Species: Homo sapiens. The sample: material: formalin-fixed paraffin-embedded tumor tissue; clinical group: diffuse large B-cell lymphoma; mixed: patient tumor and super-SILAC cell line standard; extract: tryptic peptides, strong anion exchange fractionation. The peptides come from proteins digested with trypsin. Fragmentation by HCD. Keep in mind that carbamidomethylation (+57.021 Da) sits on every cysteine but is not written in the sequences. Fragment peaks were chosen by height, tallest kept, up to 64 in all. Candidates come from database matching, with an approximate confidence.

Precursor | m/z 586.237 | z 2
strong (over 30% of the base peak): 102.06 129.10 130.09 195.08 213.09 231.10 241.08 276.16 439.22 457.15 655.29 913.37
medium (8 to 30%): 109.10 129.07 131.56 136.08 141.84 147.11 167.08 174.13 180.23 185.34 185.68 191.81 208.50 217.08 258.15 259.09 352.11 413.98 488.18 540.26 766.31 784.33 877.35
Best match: EEEEDTYEK
Probability correct: 0.99
Also possible: none
Formula: C48H70N10O24; Calculated mass: 1170.4564 Da; Explained intensity: 69%; Bonds covered: 7 of 8; Protein match: 17S U2 SnRNP complex component HTATSF1 (HTATSF1, O43719); Position in protein: 628-636; Precursor neutral mass: 1170.459 Da; Order not fixed by the main ion series: none
Fragment assignments: y1 (147.11), y2 (276.16), y3 (439.22), y4 (540.26), y5 (655.29), y6 (784.33), y7 (913.37), b2 (259.09), y1-H2O (129.10), y1-NH3 (130.09), y2-H2O (258.15), y6-H2O (766.31), b2-H2O (241.08), a1 (102.06), a2 (231.10), int DT (217.08), imm Y (136.08)